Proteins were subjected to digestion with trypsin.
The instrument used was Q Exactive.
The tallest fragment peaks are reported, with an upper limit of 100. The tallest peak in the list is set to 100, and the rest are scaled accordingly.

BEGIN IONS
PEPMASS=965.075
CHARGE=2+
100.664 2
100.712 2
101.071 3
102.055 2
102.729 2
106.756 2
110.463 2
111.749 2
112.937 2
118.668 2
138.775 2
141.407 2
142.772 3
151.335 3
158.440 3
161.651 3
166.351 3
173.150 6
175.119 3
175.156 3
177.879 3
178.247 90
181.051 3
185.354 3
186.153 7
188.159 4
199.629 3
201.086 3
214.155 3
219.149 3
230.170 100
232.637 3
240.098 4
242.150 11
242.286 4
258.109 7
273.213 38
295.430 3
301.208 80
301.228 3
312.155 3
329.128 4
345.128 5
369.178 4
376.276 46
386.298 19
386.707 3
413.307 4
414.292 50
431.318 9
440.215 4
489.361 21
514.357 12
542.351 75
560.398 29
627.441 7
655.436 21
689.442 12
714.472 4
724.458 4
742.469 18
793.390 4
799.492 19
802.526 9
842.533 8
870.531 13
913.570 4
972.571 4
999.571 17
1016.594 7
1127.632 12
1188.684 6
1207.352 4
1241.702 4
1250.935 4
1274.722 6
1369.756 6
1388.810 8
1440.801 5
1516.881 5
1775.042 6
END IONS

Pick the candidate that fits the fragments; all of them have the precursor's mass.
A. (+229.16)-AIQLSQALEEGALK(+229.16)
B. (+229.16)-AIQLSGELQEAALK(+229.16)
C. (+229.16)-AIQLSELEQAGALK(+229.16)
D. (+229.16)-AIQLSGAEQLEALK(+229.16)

Answer: D
Series b and y, matched ions: 12 for A, 12 for B, 12 for C and 17 for D.

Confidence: near certain, 99%
Marked peaks: 101.071 [imm(Q)], 102.055 [imm(E)], 201.086 [int. AE], 214.155 [int. IQ-CO], 230.170 [intact tag], 240.098 [int. EQ-H2O], 242.150 [int. IQ], 258.109 [int. EQ], 273.213 [a1], 301.208 [b1], 376.276 [y1], 386.298 [a2], 414.292 [b2], 489.361 [y2], 514.357 [a3], 542.351 [b3], 560.398 [y3], 627.441 [a4], 655.436 [b4], 689.442 [y4], 714.472 [a5], 724.458 [b5-H2O], 742.469 [b5], 799.492 [b6], 802.526 [y5], 842.533 [a7], 870.531 [b7], 999.571 [b8], 1127.632 [b9], 1274.722 [y10], 1369.756 [b11], 1440.801 [b12]